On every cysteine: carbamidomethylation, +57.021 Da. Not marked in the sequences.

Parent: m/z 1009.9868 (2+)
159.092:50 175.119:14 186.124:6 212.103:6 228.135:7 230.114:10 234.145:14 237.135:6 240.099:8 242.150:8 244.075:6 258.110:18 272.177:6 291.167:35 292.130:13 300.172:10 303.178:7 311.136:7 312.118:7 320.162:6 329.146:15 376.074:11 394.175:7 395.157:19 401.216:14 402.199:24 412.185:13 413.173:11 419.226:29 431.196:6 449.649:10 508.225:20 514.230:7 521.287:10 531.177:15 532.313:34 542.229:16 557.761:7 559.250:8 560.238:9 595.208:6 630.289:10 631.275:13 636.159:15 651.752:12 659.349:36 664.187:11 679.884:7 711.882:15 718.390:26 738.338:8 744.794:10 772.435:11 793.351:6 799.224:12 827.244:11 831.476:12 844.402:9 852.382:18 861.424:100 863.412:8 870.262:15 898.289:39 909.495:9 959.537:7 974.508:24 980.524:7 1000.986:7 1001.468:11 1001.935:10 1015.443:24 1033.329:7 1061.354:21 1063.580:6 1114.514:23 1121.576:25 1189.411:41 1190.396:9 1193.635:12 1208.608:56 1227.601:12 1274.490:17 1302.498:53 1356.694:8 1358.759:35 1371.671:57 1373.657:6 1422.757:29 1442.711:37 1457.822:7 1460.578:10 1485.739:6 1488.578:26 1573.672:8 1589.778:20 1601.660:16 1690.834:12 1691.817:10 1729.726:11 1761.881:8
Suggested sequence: QEATFAYSFIPNEAFAGR - 0.99
Mods: none
Molecular formula: C93H131N23O28
Precursor error: +2.8 ppm
Bond coverage: 12 of 17
Protein match: Translocon-associated protein subunit alpha (778461, A0A8R2QW39)
Protein positions: 140-157
Protein's organism: Bombyx mori
Observed mass: 2017.959 Da
Order not fixed by the main ion series: Q1-E2, P11-E13, A14-F15, A16-G17
Fragment annotation: 175.119: y1 | 230.114: a2 | 240.099: b2-H2O | 258.110: b2 | 303.178: y3 | 311.136: b3-H2O | 312.118: b3-NH3 | 320.162: int. ATF | 329.146: b3 | 412.185: b4-H2O | 521.287: y5 | 559.250: b5-H2O | 560.238: b5-NH3 | 630.289: b6-H2O | 631.275: b6-NH3 | 793.351: b7-H2O | 844.402: y8-NH3 | 861.424: y8 | 974.508: y9 | 1000.986: prec-H2O++ | 1001.468: prec-NH3++ | 1121.576: y10 | 1208.608: y11 | 1371.671: y12 | 1442.711: y13 | 1589.778: y14 | 1690.834: y15

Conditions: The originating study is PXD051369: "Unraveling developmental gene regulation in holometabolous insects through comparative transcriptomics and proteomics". The biological source of the sample is Bombyx mori. Sample details: material: whole animal; time: egg, freshly laid (white); stage: egg. The digestion used trypsin. Instrument and fragmentation method: Orbitrap Exploris 480, HCD.